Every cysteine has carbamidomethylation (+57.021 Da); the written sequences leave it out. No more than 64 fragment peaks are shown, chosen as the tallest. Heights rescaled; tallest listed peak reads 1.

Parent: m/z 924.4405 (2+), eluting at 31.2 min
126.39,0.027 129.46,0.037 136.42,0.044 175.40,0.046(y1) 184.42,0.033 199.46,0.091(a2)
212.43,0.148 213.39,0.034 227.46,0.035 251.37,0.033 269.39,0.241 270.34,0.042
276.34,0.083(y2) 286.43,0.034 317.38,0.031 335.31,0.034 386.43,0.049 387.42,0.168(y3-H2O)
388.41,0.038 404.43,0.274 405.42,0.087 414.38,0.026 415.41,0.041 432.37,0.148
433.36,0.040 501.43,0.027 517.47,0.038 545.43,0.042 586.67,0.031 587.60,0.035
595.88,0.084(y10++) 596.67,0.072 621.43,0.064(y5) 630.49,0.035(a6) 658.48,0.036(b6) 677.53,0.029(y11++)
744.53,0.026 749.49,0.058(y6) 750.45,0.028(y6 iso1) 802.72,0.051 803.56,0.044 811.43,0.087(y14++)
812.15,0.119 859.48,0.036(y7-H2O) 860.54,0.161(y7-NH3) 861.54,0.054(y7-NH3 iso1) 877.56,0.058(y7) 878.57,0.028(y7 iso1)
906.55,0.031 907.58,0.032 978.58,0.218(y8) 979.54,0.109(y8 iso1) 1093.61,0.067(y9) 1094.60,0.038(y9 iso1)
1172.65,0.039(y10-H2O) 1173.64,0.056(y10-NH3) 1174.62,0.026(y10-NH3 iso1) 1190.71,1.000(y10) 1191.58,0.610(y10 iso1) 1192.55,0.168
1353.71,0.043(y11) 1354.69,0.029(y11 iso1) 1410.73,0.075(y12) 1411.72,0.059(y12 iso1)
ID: ILPNGYPDTQQSEETR, high, 99%
Modified residues: none
Molecular formula: C78H122N22O30
Error: -1.8 ppm
Backbone bonds with an ion: 11 of 15
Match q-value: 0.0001
Measured neutral mass: 1846.866 Da
Order not fixed by the main ion series: P3-N4, S12-E14

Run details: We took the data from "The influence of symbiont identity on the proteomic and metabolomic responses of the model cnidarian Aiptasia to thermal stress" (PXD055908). Taxon: Exaiptasia diaphana. Sample details: material: host tissue fraction (symbionts removed). Protein cleavage by trypsin. The spectra come from Orbitrap Fusion Lumos, and fragmentation was by HCD. Expect fragment mass errors of up to 0.5 m/z.